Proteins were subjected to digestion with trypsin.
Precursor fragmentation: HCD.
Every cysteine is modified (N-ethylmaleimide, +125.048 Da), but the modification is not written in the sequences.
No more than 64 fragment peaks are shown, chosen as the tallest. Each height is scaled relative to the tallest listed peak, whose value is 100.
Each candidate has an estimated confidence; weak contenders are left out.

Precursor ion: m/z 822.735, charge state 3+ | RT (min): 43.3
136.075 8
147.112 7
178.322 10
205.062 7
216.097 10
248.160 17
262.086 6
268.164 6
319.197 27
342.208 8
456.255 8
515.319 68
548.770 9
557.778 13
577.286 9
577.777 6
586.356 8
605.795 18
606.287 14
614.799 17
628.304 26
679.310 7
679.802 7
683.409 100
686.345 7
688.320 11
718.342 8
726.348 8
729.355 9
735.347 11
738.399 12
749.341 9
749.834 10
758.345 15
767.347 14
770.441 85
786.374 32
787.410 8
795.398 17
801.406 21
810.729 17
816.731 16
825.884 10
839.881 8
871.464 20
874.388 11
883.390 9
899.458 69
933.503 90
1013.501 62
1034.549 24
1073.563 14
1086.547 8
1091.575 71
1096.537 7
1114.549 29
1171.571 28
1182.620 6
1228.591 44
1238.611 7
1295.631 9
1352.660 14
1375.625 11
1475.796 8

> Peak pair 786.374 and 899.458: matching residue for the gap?
The match is leucine or isoleucine (L/I): gap 113.084, residue mass 113.084.

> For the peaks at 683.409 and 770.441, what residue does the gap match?
It works out to 87.032, which fits serine (S) (residue mass 87.032).

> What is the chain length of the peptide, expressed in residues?
Length: 25 residues.

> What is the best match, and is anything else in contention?
RIGEGDTGLNTGGM[Oxidation]GTYSPAPVATK (0.99)

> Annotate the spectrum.
683.409 -> y7, 933.503 -> y9, 770.441 -> y8, 1091.575 -> y11, 899.458 -> b9, 515.319 -> y5, 1013.501 -> b10, 1228.591 -> b13, 786.374 -> b8, 1114.549 -> b11, 1171.571 -> b12, 319.197 -> y3, 628.304 -> b6, 1034.549 -> y10, 801.406 -> precursor-CH4SO+++, 871.464 -> a9, 605.795 -> b13-H2O++, 248.160 -> y2, 614.799 -> b13++, 816.731 -> precursor-H2O+++, 758.345 -> b16-H2O++, 606.287 -> b13-NH3++, 1352.660 -> y14, 767.347 -> b16++, 1073.563 -> y11-H2O, 557.778 -> b11++, 1375.625 -> b14, 688.320 -> b14++, 216.097 -> int NT, 729.355 -> b7, 1295.631 -> y13, 548.770 -> b11-H2O++, 577.286 -> b12-H2O++, 883.390 -> b18-H2O++, 456.255 -> b4, 342.208 -> y7++, 839.881 -> b17-H2O++, 718.342 -> y15-H2O++, 1086.547 -> a11, 136.075 -> immonium Y, 586.356 -> y6, 679.802 -> b14-NH3++, 205.062 -> int GM[Oxidation], 1096.537 -> b11-H2O, 147.112 -> y1, 1238.611 -> y12, 679.310 -> b14-H2O++, 268.164 -> int APV, 262.086 -> int GGM[Oxidation], 577.777 -> b12-NH3++

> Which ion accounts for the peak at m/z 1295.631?
The peak at m/z 1295.631 is assigned to y13, which represents the last 13 residues (GMGTYSPAPVATK), charge 1+.

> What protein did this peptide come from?
RHTO0S08e04764g1_1 (RHTO0S_08e04764g, A0A061B764, Rhodotorula toruloides), residues 229 to 253; number of other genes with the same peptide: 2.

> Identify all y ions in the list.
y1, y2, y3, y5, y6, y7, y8, y9, y10, y11, y12, y13 and y14.

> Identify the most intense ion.
The ion observed at m/z 683.409 is y7. It represents the last 7 residues (PAPVATK), charge 1+.